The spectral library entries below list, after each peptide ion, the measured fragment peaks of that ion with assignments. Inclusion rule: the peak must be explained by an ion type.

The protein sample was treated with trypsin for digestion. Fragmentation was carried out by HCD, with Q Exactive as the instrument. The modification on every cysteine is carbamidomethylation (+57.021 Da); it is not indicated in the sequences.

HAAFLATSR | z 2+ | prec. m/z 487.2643
#1 74.061: 18.04 immonium T
#2 86.097: 100.00 immonium L/I
#3 110.071: 99.66 immonium H
#4 120.081: 10.37 immonium F
#5 158.092: 6.71 y1-NH3
#6 175.118: 38.23 y1
#7 181.108: 32.36 a2
#8 209.103: 80.95 b2
#9 262.128: 15.61 b3-H2O
#10 280.140: 8.48 b3
#11 434.233: 6.84 y4
#12 547.316: 10.70 y5
#13 694.384: 21.61 y6
#14 765.421: 62.87 y7
#15 836.458: 46.85 y8
Est. probability: 99%

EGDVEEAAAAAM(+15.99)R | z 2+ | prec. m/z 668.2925
#1 102.055: 20.86 a1
#2 175.118: 55.75 y1
#3 284.087: 46.64 b3-H2O
#4 302.097: 68.76 b3
#5 330.128: 15.66 int EEA
#6 373.170: 33.03 a4
#7 383.153: 39.33 b4-H2O
#8 393.190: 32.85 y3
#9 400.228: 15.38 y4-CH4SO
#10 401.164: 19.72 b4
#11 464.227: 62.76 y4
#12 471.265: 24.30 y5-CH4SO
#13 512.196: 30.24 b5-H2O
#14 535.263: 81.56 y5
#15 542.303: 39.62 y6-CH4SO
#16 606.300: 95.08 y6
#17 613.338: 38.61 y7-CH4SO
#18 641.238: 15.68 b6-H2O
#19 677.337: 100.00 y7
#20 712.273: 15.64 b7-H2O
#21 742.385: 42.66 y8-CH4SO
#22 806.380: 98.48 y8
#23 871.422: 58.89 y9-CH4SO
#24 935.420: 97.47 y9
#25 1034.482: 16.67 y10
Est. probability: 99%

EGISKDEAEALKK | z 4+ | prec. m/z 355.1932
#1 102.055: 27.44 a1
#2 129.102: 100.00 y1-H2O
#3 130.086: 8.55 y1-NH3
#4 143.117: 28.25 int GI-CO
#5 147.112: 15.53 y1
#6 169.060: 15.47 b2-H2O
#7 171.112: 4.22 int GI
#8 173.091: 5.81 int EA-CO
#9 198.123: 4.19 int SK-H2O
#10 201.086: 5.06 int EA
#11 201.122: 3.24 int IS
#12 216.133: 12.35 int SK
#13 217.081: 10.02 int DE-CO
#14 230.166: 13.99 y4²⁺
#15 242.185: 7.34 int LK
#16 245.075: 10.41 int DE
#17 272.123: 5.84 int AEA
#18 275.206: 14.48 y2
#19 282.144: 3.95 b3-H2O
#20 285.682: 15.27 y5-H2O²⁺
#21 313.149: 1.66 int SKD-H2O
#22 316.112: 1.72 int DEA
#23 330.207: 8.17 y6²⁺
#24 331.160: 8.24 int SKD
#25 344.528: 9.01 y9³⁺
#26 369.174: 3.57 b4-H2O
#27 373.538: 59.52 y10³⁺
#28 385.722: 12.00 y7-H2O²⁺
#29 388.289: 13.18 y3
#30 394.725: 1.76 y7²⁺
#31 430.240: 4.22 y12³⁺
#32 443.232: 1.68 y8-H2O²⁺
#33 444.206: 1.79 int KDEA
#34 452.239: 17.02 y8²⁺
#35 459.327: 28.32 y4
#36 460.201: 7.74 int SKDE
#37 516.285: 5.37 y9²⁺
#38 550.796: 5.31 y10-H2O²⁺
#39 559.803: 23.47 y10²⁺
#40 570.354: 6.55 y5-H2O
#41 588.369: 17.38 y5
#42 612.295: 3.96 b6-H2O
#43 659.404: 9.08 y6
#44 788.441: 1.70 y7
#45 903.479: 6.00 y8
Est. probability: 99%

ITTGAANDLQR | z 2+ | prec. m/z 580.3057
#1 84.045: 6.60 immonium Q-NH3
#2 86.097: 85.45 immonium L/I
#3 101.071: 5.61 immonium Q
#4 141.065: 1.95 int TG-H2O
#5 159.076: 15.53 int TG
#6 175.106: 5.09 int TT-CO
#7 175.119: 21.61 y1
#8 185.090: 5.83 int TT-H2O
#9 187.143: 52.15 a2
#10 197.127: 19.57 b2-H2O
#11 203.101: 7.93 int TT
#12 212.102: 6.75 int TGA-H2O
#13 215.138: 36.57 b2
#14 230.112: 13.01 int TGA
#15 242.112: 3.16 int TTG-H2O
#16 260.123: 3.66 int TTG
#17 298.175: 14.01 b3-H2O
#18 301.149: 2.80 int TGAA
#19 303.176: 7.10 y2
#20 331.161: 6.13 int TTGA
#21 416.258: 19.78 y3
#22 464.232: 20.61 y9-H2O²⁺
#23 473.239: 16.91 y9²⁺
#24 514.758: 4.37 y10-H2O²⁺
#25 523.761: 4.79 y10²⁺
#26 531.287: 10.88 y4
#27 645.327: 32.25 y5
#28 716.364: 51.51 y6
#29 787.402: 23.89 y7
#30 844.422: 57.86 y8
#31 945.469: 100.00 y9
#32 1046.514: 23.43 y10
Est. probability: 99%